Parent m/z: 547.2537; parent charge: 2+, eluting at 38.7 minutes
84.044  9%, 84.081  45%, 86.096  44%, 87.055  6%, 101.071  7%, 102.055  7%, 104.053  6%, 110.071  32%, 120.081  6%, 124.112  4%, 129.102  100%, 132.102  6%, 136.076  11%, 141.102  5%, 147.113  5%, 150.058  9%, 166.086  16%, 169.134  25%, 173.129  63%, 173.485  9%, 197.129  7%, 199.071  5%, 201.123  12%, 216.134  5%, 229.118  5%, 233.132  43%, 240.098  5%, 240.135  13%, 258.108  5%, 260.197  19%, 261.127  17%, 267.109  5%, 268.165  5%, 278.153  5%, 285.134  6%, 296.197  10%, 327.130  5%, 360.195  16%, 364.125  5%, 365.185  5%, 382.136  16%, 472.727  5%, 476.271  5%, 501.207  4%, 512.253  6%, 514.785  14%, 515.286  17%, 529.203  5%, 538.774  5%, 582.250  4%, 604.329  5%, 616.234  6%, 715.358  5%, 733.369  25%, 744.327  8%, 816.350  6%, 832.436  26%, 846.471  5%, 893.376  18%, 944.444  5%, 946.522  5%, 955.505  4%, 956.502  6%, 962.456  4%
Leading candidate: SLDEHFSKM
Chance of being right: 0.99
Modifications: none
Chemical formula: C47H72N12O16S
Precursor error: +1.7 ppm
Bonds covered: 5 of 8
Source protein: E3 ubiquitin-protein ligase UBR4 (UBR4, Q5T4S7)
Position in protein: 1134-1142
Order taken from the database: S1-L2, D3-H5
Assignments:
- y(1), 150.06
- y(2), 278.15
- y(3), 365.19
- y(4), 512.25
- y(7), 893.38
- b(2), 201.12
- b(5), 582.25
- b(7), 816.35
- b(8), 944.44
- b(8)++, 472.73
- y(2)-NH3, 261.13
- a(2), 173.13
- DEH-H2O internal, 364.13
- DEH internal, 382.14
- EHFS internal, 501.21
- DEHF internal, 529.20
- imm(E-H2O), 84.04
- imm(K-NH3), 84.08
- imm(L/I), 86.10
- imm(E), 102.06
- imm(M), 104.05
- imm(H), 110.07
- imm(F), 120.08
Likely also present: M(ox)LVEQSEKL (2+), giving y(1) 132.10, y(2) 260.20, b(3) 360.20, y(4) 476.27, y(5) 604.33, y(6) 733.37, y(7) 832.44

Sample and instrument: organism=Homo sapiens. The sample: run type: fraction series; strain: SK-N-MC expressing HLA-A*02:01; material: cells; health: Ewing sarcoma; treatment: interferon gamma; dose: 100 IU/mL; time: 24 h; extract: HLA class I peptides (bb7.2 immunoprecipitation); fraction: 6. Keep in mind that nobody digested this sample with a protease before measuring it. Fragmentation: HCD; instrument: Orbitrap Fusion.